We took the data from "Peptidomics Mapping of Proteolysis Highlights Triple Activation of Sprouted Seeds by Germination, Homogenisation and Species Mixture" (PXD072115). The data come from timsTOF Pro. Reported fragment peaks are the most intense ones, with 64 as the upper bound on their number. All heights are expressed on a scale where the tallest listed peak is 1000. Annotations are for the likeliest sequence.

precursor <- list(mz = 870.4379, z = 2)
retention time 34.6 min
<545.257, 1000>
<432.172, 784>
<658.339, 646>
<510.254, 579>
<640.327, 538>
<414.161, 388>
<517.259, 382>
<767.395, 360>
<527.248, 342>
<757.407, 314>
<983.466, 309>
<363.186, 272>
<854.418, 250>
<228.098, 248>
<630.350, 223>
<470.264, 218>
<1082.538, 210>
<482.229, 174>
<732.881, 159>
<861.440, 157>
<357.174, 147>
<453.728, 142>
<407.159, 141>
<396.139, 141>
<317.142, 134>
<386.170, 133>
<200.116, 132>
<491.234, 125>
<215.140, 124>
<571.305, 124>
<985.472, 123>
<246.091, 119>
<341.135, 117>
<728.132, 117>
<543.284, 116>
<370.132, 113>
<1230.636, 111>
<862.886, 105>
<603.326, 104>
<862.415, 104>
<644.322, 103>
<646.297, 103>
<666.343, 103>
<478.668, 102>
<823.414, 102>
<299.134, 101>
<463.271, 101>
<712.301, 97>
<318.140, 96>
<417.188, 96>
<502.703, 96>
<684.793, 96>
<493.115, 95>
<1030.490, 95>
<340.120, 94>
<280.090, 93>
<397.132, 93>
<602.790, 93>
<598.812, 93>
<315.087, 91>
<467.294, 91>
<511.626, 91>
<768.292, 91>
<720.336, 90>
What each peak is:
- 363.186: y3
- 510.254: y4
- 666.343: y6
- 767.395: y7
- 854.418: y8
- 983.466: y9
- 1082.538: y10
- 317.142: b4
- 432.172: b5
- 545.257: b6
- 658.339: b7
- 757.407: b8
- 228.098: b3-H2O
- 299.134: b4-H2O
- 414.161: b5-H2O
- 527.248: b6-H2O
- 640.327: b7-H2O
- 517.259: a6
- 357.174: int GADI
Putative IDs: {"STGADIIVESTGVFTDK": 0.99}
Modifications: none
Chemical formula: C75H122N18O29
Error: -0.7 ppm
Share of listed intensity explained: 58%
Bond coverage: 10 of 16